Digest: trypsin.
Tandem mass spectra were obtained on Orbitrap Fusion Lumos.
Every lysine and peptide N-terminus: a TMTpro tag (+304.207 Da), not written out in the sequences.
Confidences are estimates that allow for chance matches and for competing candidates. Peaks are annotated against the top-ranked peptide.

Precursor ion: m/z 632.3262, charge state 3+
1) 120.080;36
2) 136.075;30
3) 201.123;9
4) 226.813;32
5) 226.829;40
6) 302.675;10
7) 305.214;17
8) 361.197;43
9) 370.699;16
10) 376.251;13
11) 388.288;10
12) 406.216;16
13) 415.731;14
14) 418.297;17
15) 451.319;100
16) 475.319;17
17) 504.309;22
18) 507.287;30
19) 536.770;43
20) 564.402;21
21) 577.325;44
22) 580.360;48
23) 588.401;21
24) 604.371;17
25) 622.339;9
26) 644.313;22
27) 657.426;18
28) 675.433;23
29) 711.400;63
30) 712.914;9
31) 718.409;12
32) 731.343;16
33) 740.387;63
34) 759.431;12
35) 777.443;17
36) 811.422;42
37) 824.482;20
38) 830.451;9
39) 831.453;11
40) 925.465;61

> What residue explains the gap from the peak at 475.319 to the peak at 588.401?
The gap equals 113.082 and corresponds to leucine or isoleucine (L/I), which has a residue mass of 113.084.

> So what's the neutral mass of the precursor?
Result 1893.957 Da; calc: (m/z − 1.00728) × 3.

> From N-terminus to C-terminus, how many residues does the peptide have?
Length: 15 residues.

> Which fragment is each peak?
305.21	intact tag
361.20	y2
418.30	b1
475.32	b2
588.40	b3
644.31	y5
657.43	b4-H2O
675.43	b4
731.34	y6

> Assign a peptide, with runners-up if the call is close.
#1 IGLSLDGGM[Oxidation]SPADWR (0.99)
Probably co-isolated: SAGGYANFLMEK, charge 3, m/z 632.67; its peaks: y1 451.32, b4 577.33, y2 580.36, y3 711.40, b5 740.39, b6 811.42, y4 824.48, b7 925.47